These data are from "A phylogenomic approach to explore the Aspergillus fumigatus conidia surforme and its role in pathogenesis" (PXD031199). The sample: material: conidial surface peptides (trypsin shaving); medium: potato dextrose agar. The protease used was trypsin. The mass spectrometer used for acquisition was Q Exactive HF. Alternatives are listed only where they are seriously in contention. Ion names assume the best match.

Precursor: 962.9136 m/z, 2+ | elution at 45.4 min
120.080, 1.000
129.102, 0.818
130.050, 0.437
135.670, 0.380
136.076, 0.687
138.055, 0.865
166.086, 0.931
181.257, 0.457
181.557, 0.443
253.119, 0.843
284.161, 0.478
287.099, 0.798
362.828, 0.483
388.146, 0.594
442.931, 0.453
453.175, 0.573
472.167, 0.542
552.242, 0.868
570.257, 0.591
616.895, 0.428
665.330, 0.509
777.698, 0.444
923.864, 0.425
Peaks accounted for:
120.080,F immonium
166.086,y(1)
253.119,y(2)
287.099,b(4)
388.146,b(5)
472.167,PSGDD internal
570.257,b(7)-H2O
Interpretation: GGGDTTVIGGPSGDDGGNSASF
Probability correct: 0.60